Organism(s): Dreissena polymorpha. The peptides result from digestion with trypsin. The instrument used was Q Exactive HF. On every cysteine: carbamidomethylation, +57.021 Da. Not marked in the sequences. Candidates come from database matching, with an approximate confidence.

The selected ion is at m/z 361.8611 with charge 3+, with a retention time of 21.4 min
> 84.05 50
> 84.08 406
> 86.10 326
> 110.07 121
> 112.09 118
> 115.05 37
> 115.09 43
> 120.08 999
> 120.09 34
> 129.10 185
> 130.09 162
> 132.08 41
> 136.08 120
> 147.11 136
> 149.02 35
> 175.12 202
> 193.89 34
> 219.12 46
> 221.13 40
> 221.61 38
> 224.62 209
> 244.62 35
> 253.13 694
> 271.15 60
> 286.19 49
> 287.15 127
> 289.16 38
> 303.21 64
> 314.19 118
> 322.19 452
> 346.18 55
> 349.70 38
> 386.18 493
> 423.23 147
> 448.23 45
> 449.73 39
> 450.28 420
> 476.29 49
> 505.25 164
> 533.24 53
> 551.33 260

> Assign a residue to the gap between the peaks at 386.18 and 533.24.
The difference is 147.06, which corresponds to phenylalanine (F), residue mass 147.07.

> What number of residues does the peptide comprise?
It has 9 residues.

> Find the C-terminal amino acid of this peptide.
Lysine (K).

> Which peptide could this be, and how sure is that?
GGRDFTFRK [99%]

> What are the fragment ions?
147.11 is y1, 303.21 is y2, 450.28 is y3, 551.33 is y4, 349.70 is y5^2, 115.05 is b2, 271.15 is b3, 386.18 is b4, 533.24 is b5, 129.10 is y1-H2O, 130.09 is y1-NH3, 286.19 is y2-NH3, 505.25 is a5, 84.08 is immonium K-NH3, 112.09 is immonium R-NH3, 120.08 is immonium F